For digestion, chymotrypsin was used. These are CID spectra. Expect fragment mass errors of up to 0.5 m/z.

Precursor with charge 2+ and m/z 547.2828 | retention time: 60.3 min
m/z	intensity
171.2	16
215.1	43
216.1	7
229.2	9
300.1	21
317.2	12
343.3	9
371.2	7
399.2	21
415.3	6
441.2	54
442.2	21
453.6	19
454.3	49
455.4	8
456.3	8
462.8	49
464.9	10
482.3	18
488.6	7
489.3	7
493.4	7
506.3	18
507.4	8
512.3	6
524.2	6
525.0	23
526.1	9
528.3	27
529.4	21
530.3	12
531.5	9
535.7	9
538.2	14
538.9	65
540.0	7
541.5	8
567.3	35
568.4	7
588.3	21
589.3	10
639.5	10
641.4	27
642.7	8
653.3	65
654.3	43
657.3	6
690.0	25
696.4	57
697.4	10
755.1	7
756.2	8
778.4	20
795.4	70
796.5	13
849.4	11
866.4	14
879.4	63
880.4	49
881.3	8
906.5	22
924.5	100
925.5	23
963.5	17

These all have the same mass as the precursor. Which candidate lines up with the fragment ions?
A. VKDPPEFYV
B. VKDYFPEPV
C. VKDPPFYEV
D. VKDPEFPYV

Candidate B.

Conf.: secure, 99%
Peak annotations: 215.1: y2; 441.2: y4; 588.3: y5; 866.4: y7; 343.3: b3; 506.3: b4; 653.3: b5; 879.4: b7; 489.3: b4-NH3; 538.2: parent-H2O^2+; 442.2: y4 13C; 507.4: b4 13C; 589.3: y5 13C